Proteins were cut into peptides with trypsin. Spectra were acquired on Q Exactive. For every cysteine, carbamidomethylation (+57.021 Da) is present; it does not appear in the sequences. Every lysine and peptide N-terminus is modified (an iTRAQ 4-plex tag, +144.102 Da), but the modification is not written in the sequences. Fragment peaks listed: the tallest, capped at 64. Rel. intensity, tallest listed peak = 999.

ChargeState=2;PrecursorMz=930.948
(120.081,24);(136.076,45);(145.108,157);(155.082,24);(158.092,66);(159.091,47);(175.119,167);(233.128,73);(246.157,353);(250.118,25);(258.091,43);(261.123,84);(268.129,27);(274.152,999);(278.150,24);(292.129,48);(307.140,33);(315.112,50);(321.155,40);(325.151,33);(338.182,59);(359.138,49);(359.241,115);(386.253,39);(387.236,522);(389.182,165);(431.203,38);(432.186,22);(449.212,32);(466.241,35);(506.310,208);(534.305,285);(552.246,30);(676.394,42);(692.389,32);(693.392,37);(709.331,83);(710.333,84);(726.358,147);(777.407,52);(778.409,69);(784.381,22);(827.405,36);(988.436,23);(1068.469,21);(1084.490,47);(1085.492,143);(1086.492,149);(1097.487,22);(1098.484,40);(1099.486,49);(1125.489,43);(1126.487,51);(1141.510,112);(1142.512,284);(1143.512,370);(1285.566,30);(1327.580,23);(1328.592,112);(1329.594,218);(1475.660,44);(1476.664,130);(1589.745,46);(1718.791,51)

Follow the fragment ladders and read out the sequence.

Precursor m/z = 930.948, charge = 2+, neutral mass = 1859.881 Da.

With water plus a proton (19.018) as the starting point, the y ladder from the C-terminus reads:
y1 175.119: +156.101 = R
y2 338.182: +163.063 = Y
y3 466.241: +128.059 = Q
y5 726.358: +260.117 = possibly L/I + M(+15.99), or P + Y (order not shown)
y6 827.405: +101.047 = T
y8 1084.490: +257.085 = possibly C(+57.02) + P, or E + Q (order not shown)
y9 1141.510: +57.020 = G
y10 1327.580: +186.070 = W
What remains between the final y ion and the whole peptide (MH+)? 533.31 = unidentified residues

With a proton (1.007) as the starting point, the b ladder from the N-terminus reads:
b1 274.152: +273.145 = E with the terminal +144.10
b2 387.236: +113.084 = L/I
b3 534.305: +147.069 = F
b5 777.407: +243.102 = possibly D + Q, or E + N, or G + W (order not shown)

Putting the steps together: ELFWG<gap 257.085>T<gap 260.117>QYR. This is not a full sequence. I and L are not distinguished.

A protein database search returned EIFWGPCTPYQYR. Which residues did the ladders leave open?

257.085: PC[+57.0215], 257.083 by calculation
260.117: PY, 260.116 by calculation
Whole peptide: calculated 1859.879 Da, measured 1859.881.

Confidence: 99%
Ions assigned: 274.152 = b1; 387.236 = b2; 246.157 = a1; 534.305 = b3; 506.310 = a3; 175.119 = y1; 389.182 = PYQ internal; 145.108 = intact tag; 726.358 = y5; 359.241 = a2; 1141.510 = y9; 261.123 = PY internal; 709.331 = y5-NH3; 233.128 = PY-CO internal; 158.092 = y1-NH3; 338.182 = y2; 777.407 = b5; 315.112 = GPC internal; 359.138 = PCT internal; 292.129 = YQ internal; 159.091 = imm. W; 1084.490 = y8; 136.076 = imm. Y; 258.091 = PC internal; 321.155 = y2-NH3; 827.405 = y6; 466.241 = y3; 449.212 = y3-NH3; 552.246 = PYQY internal; 120.081 = imm. F; 155.082 = GP internal; 1327.580 = y10